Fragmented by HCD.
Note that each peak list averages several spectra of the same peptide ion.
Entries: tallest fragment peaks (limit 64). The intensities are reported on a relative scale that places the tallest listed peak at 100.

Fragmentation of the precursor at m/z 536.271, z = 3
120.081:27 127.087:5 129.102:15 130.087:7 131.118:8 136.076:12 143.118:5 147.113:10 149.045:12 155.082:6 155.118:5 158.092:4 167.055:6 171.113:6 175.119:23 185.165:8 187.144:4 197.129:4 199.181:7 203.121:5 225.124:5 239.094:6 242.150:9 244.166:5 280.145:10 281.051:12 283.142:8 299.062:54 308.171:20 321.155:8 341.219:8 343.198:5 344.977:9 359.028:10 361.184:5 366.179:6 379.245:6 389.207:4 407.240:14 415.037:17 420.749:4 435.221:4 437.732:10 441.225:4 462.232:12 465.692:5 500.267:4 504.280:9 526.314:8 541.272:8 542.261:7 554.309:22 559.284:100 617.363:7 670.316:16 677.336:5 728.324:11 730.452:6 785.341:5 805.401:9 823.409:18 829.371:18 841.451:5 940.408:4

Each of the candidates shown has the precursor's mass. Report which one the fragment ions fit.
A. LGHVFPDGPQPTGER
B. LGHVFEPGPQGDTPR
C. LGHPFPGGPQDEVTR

Choose A, LGHVFPDGPQPTGER.

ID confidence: 99%
Fragment assignments: 120.081 is immonium F, 127.087 is GP-CO internal, 143.118 is a2, 155.082 is GP internal, 158.092 is y1-NH3, 171.113 is b2, 175.119 is y1, 280.145 is y5++, 283.142 is GPQ internal, 308.171 is b3, 361.184 is y3, 379.245 is a4, 407.240 is b4, 441.225 is GHVF internal, 462.232 is y4, 526.314 is a5, 541.272 is y5-H2O, 542.261 is y5-NH3, 554.309 is b5, 559.284 is y5, 670.316 is y6-NH3, 805.401 is b8-H2O, 823.409 is b8